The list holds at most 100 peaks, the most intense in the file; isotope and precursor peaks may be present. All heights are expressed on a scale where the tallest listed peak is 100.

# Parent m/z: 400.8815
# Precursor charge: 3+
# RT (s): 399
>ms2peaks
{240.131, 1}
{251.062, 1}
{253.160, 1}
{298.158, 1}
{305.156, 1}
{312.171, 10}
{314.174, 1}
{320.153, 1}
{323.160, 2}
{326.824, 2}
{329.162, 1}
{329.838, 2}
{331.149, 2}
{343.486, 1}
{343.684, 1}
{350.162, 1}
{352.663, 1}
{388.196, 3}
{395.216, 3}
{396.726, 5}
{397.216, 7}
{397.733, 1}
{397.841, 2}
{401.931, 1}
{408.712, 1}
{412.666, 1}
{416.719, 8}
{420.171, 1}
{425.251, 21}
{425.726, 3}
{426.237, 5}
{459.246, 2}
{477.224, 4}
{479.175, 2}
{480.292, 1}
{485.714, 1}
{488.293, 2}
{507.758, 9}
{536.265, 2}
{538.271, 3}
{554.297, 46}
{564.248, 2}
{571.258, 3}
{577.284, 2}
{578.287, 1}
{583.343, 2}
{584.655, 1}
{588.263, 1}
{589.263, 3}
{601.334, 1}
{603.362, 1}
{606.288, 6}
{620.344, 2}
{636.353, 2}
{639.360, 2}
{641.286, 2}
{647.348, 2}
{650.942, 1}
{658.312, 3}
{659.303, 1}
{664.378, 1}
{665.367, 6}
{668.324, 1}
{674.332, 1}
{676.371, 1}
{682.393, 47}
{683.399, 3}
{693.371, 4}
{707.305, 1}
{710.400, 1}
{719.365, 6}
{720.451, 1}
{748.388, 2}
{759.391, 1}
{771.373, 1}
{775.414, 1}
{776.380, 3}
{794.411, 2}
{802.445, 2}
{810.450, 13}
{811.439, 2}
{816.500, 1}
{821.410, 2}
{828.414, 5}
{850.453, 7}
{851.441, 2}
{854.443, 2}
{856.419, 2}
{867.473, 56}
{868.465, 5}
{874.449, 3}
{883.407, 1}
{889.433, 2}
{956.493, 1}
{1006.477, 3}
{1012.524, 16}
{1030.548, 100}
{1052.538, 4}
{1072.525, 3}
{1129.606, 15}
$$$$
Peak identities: 312.17 is y2, 425.25 is y3, 554.30 is y4, 682.39 is y5, 810.45 is y6, 867.47 is y7, 1030.55 is y8, 1129.61 is y9, 647.35 is b6, 776.38 is b7, 664.38 is y5-H2O, 665.37 is y5-NH3, 396.73 is y6-H2O^2+, 397.22 is y6-NH3^2+, 850.45 is y7-NH3, 425.73 is y7-NH3^2+, 1012.52 is y8-H2O, 748.39 is a7, 395.22 is parent-NH3^3+, 314.17 is internal GQK, 320.15 is internal VYG, 683.40 is y5 iso1, 868.47 is y7 iso1
Shortlist:
1) AVYGQKEIHR (secure, 99%)
Modified residues: none | Elemental formula: C53H85N17O15 | Monoisotopic mass: 1199.6411 Da | Matched intensity: 70% | Backbone bonds with an ion: 8 of 9 | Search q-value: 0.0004 | Protein's organism: Homo sapiens | Observed mass: 1199.623 Da

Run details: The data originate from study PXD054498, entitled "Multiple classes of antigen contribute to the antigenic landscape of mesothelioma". This sample is of Homo sapiens origin. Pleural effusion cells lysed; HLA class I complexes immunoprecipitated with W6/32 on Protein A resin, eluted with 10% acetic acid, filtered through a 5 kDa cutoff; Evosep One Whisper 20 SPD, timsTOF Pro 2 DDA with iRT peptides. The sample: material: pleural effusion cells; clinical group: epithelioid malignant pleural mesothelioma; extract: HLA class I peptides (W6/32 immunoprecipitation). No protease step here; the peptides were measured undigested. Measured on Bruker Daltonics timsTOF series.